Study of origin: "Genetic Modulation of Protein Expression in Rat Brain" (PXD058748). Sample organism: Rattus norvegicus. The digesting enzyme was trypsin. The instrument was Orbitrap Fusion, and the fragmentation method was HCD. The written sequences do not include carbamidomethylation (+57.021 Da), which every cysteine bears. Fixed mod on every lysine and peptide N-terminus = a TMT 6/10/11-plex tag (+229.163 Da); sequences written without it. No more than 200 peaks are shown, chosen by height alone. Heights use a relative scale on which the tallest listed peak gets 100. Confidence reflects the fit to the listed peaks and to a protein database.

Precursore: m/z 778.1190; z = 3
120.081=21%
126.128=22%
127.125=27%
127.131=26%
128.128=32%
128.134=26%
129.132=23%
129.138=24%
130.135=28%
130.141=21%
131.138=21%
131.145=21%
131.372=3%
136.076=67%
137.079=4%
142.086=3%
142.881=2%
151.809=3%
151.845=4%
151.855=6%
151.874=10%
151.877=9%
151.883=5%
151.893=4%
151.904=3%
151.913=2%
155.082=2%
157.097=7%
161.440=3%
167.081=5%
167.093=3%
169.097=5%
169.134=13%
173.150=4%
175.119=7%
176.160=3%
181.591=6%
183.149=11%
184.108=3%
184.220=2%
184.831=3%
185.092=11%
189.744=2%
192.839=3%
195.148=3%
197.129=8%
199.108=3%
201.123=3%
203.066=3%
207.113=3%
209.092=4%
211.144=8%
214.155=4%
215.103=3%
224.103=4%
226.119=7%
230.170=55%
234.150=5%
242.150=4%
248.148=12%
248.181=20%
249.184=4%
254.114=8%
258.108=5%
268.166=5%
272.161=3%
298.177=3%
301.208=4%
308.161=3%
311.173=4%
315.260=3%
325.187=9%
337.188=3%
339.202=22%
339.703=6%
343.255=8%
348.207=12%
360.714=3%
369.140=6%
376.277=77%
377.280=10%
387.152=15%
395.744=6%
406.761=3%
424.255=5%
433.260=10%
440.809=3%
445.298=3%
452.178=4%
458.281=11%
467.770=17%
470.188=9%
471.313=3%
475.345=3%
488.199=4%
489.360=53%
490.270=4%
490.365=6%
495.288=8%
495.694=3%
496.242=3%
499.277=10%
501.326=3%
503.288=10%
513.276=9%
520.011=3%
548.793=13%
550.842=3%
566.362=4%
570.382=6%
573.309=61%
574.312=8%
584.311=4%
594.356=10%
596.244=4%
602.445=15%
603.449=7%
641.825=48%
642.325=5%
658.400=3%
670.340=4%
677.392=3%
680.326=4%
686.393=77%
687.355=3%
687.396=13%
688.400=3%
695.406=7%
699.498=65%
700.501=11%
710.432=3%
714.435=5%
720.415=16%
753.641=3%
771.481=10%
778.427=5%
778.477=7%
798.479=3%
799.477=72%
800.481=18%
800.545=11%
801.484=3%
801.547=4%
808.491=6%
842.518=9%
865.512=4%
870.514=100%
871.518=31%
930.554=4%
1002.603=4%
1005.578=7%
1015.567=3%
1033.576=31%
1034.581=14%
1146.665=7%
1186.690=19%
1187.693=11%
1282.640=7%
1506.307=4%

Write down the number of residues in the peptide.
It has 17 residues.

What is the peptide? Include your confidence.
LDDLLAYLPSSDTPLLK
Confidence in the match: firm, 99%

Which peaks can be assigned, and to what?
126.128 is reporter | 127.125 is reporter | 127.131 is reporter | 128.128 is reporter | 128.134 is reporter | 129.132 is reporter | 129.138 is reporter | 130.135 is reporter | 130.141 is reporter | 131.138 is reporter | 131.145 is reporter | 136.076 is Y immonium | 137.079 is Y immonium 13C | 157.097 is internal PS-CO | 167.081 is internal PS-H2O | 183.149 is internal LP-CO | 185.092 is internal PS | 199.108 is internal TP | 203.066 is internal SD | 211.144 is internal LP | 230.170 is intact tag | 298.177 is internal LPS | 315.260 is a1 | 343.255 is b1 | 376.277 is y1 | 377.280 is y1 13C | 387.152 is internal PSSD | 458.281 is b2 | 488.199 is internal PSSDT | 489.360 is y2 | 490.365 is y2 13C | 573.309 is b3 | 574.312 is b3 13C | 602.445 is y3 | 603.449 is y3 13C | 658.400 is a4 | 686.393 is b4 | 687.396 is b4 13C | 688.400 is b4 13C2 | 699.498 is y4 | 700.501 is y4 13C | 771.481 is a5 | 799.477 is b5 | 800.481 is b5 13C | 800.545 is y5 | 801.484 is b5 13C2 | 801.547 is y5 13C | 842.518 is a6 | 870.514 is b6 | 871.518 is b6 13C | 1002.603 is y7 | 1005.578 is a7 | 1015.567 is b7-H2O | 1033.576 is b7 | 1034.581 is b7 13C | 1146.665 is b8 | 1186.690 is y9 | 1187.693 is y9 13C

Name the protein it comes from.
Conserved oligomeric Golgi complex subunit 1 (Cog1, A0A8I6AFV4), residues 548 to 564 (other genes whose proteins hold it: 1).